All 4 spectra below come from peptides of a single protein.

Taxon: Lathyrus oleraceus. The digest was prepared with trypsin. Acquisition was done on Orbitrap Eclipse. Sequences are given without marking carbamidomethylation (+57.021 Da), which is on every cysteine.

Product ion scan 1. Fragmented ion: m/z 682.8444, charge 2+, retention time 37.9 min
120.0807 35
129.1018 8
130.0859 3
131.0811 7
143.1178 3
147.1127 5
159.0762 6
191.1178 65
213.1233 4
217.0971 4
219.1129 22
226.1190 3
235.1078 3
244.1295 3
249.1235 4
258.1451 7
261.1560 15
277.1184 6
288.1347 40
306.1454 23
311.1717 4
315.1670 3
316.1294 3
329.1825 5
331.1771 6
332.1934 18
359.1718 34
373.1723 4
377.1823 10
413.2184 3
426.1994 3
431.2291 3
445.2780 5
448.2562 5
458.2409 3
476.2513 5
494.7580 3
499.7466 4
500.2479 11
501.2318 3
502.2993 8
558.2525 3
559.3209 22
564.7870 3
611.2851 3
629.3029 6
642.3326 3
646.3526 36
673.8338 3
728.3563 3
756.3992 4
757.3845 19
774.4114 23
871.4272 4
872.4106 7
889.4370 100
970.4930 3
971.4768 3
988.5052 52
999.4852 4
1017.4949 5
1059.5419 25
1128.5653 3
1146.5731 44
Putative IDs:
* AFSAVDQSGGLANK	0.99
Assigned peaks: y1 at 147.1127; y2 at 261.1560; y3 at 332.1934; y4 at 445.2780; y5 at 502.2993; y6 at 559.3209; y7 at 646.3526; y8 at 774.4114; y9 at 889.4370; y10 at 988.5052; y10²⁺ at 494.7580; y11 at 1059.5419; y12 at 1146.5731; b2 at 219.1129; b3 at 306.1454; b4 at 377.1823; b5 at 476.2513; y1-H2O at 129.1018; y1-NH3 at 130.0859; y2-NH3 at 244.1295; y3-NH3 at 315.1670; y8-H2O at 756.3992; y8-NH3 at 757.3845; y9-H2O at 871.4272; y9-NH3 at 872.4106; y10-H2O at 970.4930; y10-NH3 at 971.4768; y12-H2O at 1128.5653; y12-H2O²⁺ at 564.7870; b3-H2O at 288.1347; b4-H2O at 359.1718; b5-H2O at 458.2409; a2 at 191.1178; a5 at 448.2562; precursor-H2O²⁺ at 673.8338; internal SA-CO at 131.0811; internal SA at 159.0762; internal FS-H2O at 217.0971; internal FS at 235.1078; internal SAV at 258.1451; internal SAVD at 373.1723; imm. F at 120.0807

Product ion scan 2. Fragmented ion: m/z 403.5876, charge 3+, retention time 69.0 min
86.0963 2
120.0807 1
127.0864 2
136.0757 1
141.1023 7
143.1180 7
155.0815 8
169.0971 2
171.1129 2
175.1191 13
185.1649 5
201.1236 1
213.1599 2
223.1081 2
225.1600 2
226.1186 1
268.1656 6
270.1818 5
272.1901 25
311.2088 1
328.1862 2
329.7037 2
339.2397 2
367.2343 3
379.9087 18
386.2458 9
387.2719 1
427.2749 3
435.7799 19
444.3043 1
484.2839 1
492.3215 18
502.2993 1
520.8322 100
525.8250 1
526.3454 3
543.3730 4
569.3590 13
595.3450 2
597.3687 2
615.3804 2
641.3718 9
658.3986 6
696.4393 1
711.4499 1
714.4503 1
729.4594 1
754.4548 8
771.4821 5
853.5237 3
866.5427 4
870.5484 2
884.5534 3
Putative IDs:
* APGLVIDVLRR	0.99
Assigned peaks: y1 at 175.1191; y3 at 444.3043; y4 at 543.3730; y4²⁺ at 272.1901; y5 at 658.3986; y5²⁺ at 329.7037; y6 at 771.4821; y6²⁺ at 386.2458; y7 at 870.5484; y7²⁺ at 435.7799; y8²⁺ at 492.3215; y9²⁺ at 520.8322; y10²⁺ at 569.3590; y10³⁺ at 379.9087; b2 at 169.0971; b3 at 226.1186; y3-NH3 at 427.2749; y4-NH3 at 526.3454; y5-NH3 at 641.3718; y6-NH3 at 754.4548; y7-NH3 at 853.5237; a2 at 141.1023; internal PG-CO at 127.0864; internal GL-CO at 143.1180; internal PG at 155.0815; internal GL at 171.1129; internal LV-CO at 185.1649; internal LV at 213.1599; internal PGL at 268.1656; internal GLV at 270.1818; internal VID at 328.1862; internal PGLV at 367.2343; internal PGLVID at 595.3450; imm. L/I at 86.0963

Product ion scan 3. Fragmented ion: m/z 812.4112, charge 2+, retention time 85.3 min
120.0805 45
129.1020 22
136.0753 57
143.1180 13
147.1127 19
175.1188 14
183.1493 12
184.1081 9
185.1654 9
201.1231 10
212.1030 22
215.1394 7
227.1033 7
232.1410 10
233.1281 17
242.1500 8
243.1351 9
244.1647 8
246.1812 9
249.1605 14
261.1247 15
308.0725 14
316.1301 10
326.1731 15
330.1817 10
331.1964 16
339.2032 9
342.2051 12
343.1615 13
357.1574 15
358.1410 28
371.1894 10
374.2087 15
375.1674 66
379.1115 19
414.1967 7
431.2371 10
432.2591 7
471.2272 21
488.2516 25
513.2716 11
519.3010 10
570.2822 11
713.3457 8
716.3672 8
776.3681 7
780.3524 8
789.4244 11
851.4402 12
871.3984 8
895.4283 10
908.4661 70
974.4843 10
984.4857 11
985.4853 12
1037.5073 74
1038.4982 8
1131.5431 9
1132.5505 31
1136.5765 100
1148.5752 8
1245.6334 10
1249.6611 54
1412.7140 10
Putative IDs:
* NPYLVEGGFQSWVK	0.99
Assigned peaks: y1 at 147.1127; y2 at 246.1812; y3 at 432.2591; y4 at 519.3010; y7 at 851.4402; y8 at 908.4661; y9 at 1037.5073; y10 at 1136.5765; y11 at 1249.6611; y12 at 1412.7140; b2 at 212.1030; b3 at 375.1674; b4 at 488.2516; b6 at 716.3672; y1-H2O at 129.1020; b3-H2O at 357.1574; b3-NH3 at 358.1410; b4-NH3 at 471.2272; a2 at 184.1081; internal PY-CO at 233.1281; internal PY at 261.1247; internal LVE at 342.2051; internal VEGG at 343.1615; internal PYL at 374.2087; imm. F at 120.0805; imm. Y at 136.0753

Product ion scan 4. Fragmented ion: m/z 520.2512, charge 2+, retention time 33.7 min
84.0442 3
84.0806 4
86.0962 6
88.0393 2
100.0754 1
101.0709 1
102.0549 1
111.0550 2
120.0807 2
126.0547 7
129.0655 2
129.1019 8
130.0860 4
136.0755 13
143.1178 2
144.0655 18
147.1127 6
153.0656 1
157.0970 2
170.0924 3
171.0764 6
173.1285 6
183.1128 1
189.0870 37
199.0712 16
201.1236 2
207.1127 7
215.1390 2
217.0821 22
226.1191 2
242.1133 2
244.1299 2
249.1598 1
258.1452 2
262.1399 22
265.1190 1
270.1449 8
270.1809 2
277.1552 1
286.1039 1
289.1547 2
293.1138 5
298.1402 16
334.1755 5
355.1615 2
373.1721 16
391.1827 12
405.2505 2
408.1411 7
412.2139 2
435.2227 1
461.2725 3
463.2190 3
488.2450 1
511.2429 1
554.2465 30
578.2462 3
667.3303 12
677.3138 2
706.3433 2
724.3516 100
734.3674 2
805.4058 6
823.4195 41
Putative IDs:
* DTVGLYEDK	0.99
Assigned peaks: y1 at 147.1127; y2 at 262.1399; y3 at 391.1827; y4 at 554.2465; y5 at 667.3303; y6 at 724.3516; y7 at 823.4195; y7²⁺ at 412.2139; b2 at 217.0821; b4 at 373.1721; y1-H2O at 129.1019; y1-NH3 at 130.0860; y2-H2O at 244.1299; y6-H2O at 706.3433; y7-H2O at 805.4058; b2-H2O at 199.0712; b3-H2O at 298.1402; b4-H2O at 355.1615; a1 at 88.0393; a2 at 189.0870; precursor-H2O²⁺ at 511.2429; internal VG at 157.0970; internal TV-CO at 173.1285; internal TV-H2O at 183.1128; internal TV at 201.1236; internal LY-CO at 249.1598; internal TVG at 258.1452; internal YE-CO at 265.1190; internal VGL at 270.1809; internal LY at 277.1552; internal YE at 293.1138; internal GLY at 334.1755; internal YED at 408.1411; internal GLYE at 463.2190; imm. E-H2O at 84.0442; imm. K-NH3 at 84.0806; imm. L/I at 86.0962; imm. E at 102.0549; imm. Y at 136.0755

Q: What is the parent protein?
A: Rhodanese domain-containing protein (KIW84_052980, A0A9D4WRC5, Pisum sativum).

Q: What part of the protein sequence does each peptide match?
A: AFSAVDQSGGLANK (195-208), APGLVIDVLRR (224-234), DTVGLYEDK (267-275), NPYLVEGGFQSWVK (447-460).

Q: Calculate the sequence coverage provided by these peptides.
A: Covered: 48 of 618 residues = 8%.